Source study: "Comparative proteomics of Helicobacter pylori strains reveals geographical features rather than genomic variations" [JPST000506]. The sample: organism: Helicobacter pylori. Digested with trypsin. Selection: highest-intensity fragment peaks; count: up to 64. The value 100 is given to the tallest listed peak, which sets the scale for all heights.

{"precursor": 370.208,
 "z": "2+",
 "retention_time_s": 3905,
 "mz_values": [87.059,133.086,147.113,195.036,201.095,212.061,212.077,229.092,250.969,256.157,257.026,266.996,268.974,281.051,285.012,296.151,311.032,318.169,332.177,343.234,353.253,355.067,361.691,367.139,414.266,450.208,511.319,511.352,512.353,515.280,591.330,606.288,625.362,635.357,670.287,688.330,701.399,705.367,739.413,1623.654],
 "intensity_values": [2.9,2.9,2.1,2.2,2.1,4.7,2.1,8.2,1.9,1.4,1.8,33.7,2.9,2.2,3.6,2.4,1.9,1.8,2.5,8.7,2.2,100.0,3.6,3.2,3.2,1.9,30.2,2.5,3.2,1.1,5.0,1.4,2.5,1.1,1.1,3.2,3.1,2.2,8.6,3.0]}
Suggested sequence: NNPAPVK
Est. probability: 90%
Chemical formula: C32H54N10O10; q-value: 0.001; Taxon: Helicobacter pylori; Order taken from the database: P5-V6
Assigned peaks:
ion	m/z
y1	147.11
y3	343.23
y4	414.27
y5	511.32
y6	625.36
b2	229.09
a2	201.10
parent-NH3 2+	361.69